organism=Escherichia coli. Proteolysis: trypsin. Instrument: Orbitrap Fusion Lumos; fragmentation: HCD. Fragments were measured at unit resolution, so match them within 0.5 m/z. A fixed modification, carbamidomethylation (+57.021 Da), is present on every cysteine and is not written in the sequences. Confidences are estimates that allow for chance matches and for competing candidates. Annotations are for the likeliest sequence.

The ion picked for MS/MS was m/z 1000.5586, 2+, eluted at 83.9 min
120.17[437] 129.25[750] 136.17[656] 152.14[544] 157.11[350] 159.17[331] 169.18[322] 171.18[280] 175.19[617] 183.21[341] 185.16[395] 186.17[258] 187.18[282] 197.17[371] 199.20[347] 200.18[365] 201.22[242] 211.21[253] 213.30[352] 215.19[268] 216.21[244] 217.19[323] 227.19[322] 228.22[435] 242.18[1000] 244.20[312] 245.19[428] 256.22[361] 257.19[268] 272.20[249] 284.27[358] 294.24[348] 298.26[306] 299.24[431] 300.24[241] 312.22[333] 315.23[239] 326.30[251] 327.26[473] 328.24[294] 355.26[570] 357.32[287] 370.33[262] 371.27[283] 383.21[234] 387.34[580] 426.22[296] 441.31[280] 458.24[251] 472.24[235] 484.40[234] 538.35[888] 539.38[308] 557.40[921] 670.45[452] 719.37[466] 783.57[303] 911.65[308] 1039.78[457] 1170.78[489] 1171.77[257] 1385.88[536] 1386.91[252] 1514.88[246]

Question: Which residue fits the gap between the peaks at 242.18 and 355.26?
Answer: The spacing of 113.08 matches leucine or isoleucine (L/I), whose residue mass is 113.08.

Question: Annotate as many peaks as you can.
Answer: y1 (175.19); y3 (387.34); y5 (557.40); y6 (670.45); y7 (783.57); y8 (911.65); y9 (1039.78); y10 (1170.78); y12 (1385.88); y13 (1514.88); b3 (242.18); b4 (355.26); y1-H2O (157.11); y2-H2O (256.22); y3-NH3 (370.33); a4 (327.26); a5 (458.24); y10 M+1 (1171.77); y12 M+1 (1386.91)

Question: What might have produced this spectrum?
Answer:
  AAVLMESQMQQLIGILVR (prob. 99%)

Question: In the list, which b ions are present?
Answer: b3 and b4.

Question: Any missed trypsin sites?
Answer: Count: 0.